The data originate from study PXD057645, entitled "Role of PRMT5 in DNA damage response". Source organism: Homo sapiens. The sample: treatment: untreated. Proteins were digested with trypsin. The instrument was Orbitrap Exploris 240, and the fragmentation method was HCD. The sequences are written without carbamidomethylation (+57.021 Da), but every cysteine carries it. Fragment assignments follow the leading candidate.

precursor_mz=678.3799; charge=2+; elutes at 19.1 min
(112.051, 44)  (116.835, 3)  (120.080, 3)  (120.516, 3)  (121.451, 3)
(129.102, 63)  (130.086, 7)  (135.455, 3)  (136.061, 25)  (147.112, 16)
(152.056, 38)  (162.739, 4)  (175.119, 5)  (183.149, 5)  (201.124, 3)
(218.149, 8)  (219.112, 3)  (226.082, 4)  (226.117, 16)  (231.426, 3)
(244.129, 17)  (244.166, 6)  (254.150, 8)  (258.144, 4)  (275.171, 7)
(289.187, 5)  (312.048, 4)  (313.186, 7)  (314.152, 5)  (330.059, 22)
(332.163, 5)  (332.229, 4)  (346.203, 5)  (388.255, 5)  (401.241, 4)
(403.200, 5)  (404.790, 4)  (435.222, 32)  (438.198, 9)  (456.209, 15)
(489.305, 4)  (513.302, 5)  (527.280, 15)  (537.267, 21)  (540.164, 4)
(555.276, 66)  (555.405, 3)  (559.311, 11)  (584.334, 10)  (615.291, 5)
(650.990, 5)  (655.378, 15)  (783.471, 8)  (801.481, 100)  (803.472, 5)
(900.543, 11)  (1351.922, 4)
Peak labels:
* 801.481 = y8
* 555.276 = b5
* 129.102 = y1-H2O
* 537.267 = b5-H2O
* 147.112 = y1
* 527.280 = a5
* 456.209 = b4
* 900.543 = y9
* 438.198 = b4-H2O
* 218.149 = y2
* 783.471 = y8-H2O
* 130.086 = y1-NH3
* 313.186 = internal PSK
* 513.302 = internal PSKTV
* 289.187 = y3
* 388.255 = y4
* 489.305 = y5
* 401.241 = y8++
* 201.124 = y2-NH3
Putative peptide: [-17.0265]-QTDKVPSKTVAAK
Confidence in the match: 0.99
Could also be: none found
Modifications: cyclisation to pyroglutamate on the N-terminus
Molecular formula: C59H102N16O20
Calculated mass: 1354.7456 Da
Matched intensity: 51%
Bonds covered: 7 of 12
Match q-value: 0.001
Residues the ladder does not order: Q1-K4, P6-K8